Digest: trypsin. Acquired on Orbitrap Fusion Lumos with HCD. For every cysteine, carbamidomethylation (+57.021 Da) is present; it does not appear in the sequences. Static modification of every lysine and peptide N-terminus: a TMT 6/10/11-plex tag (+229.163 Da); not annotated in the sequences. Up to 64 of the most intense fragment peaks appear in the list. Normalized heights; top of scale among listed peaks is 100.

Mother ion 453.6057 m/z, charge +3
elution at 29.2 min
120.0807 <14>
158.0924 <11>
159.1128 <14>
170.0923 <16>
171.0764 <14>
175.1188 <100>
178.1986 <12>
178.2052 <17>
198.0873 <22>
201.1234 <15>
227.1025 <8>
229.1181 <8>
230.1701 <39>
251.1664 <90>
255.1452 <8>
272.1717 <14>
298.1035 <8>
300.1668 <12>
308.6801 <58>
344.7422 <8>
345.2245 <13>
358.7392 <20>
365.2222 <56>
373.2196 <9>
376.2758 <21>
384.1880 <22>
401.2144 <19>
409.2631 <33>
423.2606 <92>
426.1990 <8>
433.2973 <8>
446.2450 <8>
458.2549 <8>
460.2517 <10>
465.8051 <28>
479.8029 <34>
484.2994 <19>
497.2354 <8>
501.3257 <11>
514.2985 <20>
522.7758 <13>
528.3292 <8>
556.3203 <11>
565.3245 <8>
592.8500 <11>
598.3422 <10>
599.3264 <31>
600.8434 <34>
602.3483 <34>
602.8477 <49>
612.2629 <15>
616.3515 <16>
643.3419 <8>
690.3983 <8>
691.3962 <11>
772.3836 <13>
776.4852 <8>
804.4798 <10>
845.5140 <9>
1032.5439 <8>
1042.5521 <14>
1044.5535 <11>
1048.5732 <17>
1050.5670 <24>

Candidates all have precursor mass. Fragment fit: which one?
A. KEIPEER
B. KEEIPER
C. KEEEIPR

B fits best. The counts of b and y ions that match are 6 for A, 11 for B and 9 for C.

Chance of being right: 99%
Annotation:
175.1188,y1
401.2144,y3
514.2985,y4
643.3419,y5
772.3836,y6
358.7392,b2++
845.5140,b3
423.2606,b3++
479.8029,b4++
528.3292,b5++
592.8500,b6++
158.0924,y1-NH3
384.1880,y3-NH3
230.1701,cleaved tag